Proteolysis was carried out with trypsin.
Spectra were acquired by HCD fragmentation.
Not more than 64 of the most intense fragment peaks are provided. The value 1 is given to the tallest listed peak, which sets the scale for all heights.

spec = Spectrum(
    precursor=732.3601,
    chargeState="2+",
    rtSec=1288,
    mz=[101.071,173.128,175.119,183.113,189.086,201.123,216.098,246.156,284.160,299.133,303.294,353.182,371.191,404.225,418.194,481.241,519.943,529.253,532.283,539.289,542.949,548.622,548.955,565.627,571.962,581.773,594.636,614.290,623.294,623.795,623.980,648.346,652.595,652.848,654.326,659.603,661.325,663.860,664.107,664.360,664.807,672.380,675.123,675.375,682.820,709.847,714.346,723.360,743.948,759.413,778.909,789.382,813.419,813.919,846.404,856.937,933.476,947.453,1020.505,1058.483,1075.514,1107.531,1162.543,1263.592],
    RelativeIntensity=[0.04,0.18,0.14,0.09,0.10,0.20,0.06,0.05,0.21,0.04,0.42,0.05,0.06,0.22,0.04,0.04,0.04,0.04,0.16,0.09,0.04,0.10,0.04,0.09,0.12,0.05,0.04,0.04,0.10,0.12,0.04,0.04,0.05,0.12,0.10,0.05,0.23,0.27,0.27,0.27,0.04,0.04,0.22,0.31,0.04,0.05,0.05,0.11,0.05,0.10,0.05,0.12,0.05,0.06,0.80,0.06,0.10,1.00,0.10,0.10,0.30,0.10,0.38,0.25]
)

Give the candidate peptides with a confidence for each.
VTTSQTGQEQGTAR
Posterior probability: 0.99

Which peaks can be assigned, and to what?
175.119	y1 +R
246.156	y2 +A
404.225	y4 +GT
532.283	y5 +Q
661.325	y6 +E
789.382	y7 +Q
846.404	y8 +G
947.453	y9 +T
1075.514	y10 +Q
1162.543	y11 +S
581.773	y11++
1263.592	y12 +T
682.820	y13++ +T
201.123	b2 +VT
1058.483	y10-NH3
529.253	y10-H2O++
623.294	y12-H2O++
183.113	b2-H2O
284.160	b3-H2O
371.191	b4-H2O
173.128	a2
189.086	internal-TS
216.098	internal-SQ
418.194	internal-TTSQ
101.071	immonium Q
623.795	y12-H2O++ isotope

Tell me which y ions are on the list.
y1, y2, y4, y5, y6, y7, y8, y9, y10, y11, y12 and y13.

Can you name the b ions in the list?
b2.